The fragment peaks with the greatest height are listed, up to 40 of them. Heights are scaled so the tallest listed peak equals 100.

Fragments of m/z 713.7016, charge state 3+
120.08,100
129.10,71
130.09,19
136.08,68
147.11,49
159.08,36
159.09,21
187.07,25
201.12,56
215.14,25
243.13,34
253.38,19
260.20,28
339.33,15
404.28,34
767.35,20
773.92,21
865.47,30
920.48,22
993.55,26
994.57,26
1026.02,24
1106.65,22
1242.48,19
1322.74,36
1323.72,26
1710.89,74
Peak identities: {"147.11": "y1+", "260.20": "y2+", "865.47": "y7+", "1106.65": "y9+", "1710.89": "y14+", "920.48": "y15++", "187.07": "b2+", "129.10": "y1-H2O+", "130.09": "y1-NH3+", "773.92": "y13-NH3++", "1026.02": "y17-NH3++", "159.08": "a2+", "201.12": "internal-SL", "215.14": "internal-LE-CO", "243.13": "internal-LE", "136.08": "Y immonium"}
Plausible peptides:
- ADLEM[+15.9949]QIESLKEELAYLK, 99%
Modifications: oxidation on M5; Molecular formula: C94H155N21O33S; Calculated mass: 2138.0817 Da; Bond coverage: 7 of 17; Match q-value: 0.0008; From protein: Keratin, type I cytoskeletal 14 (KRT14, P02533); Location: 233-250; Neutral mass: 2138.083 Da

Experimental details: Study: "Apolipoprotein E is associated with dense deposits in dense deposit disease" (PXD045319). Species of origin: Homo sapiens. The study compares the glomerular proteome of two forms of C3 glomerulopathy, dense deposit disease and C3 glomerulonephritis, to explain why deposits appear dense only in dense deposit disease. Glomeruli were laser-microdissected from kidney biopsies of patient cases and controls and analysed by label-free LC-MS/MS. Sample conditions: material: laser-microdissected glomeruli (FFPE kidney biopsy). The proteins were cleaved with trypsin.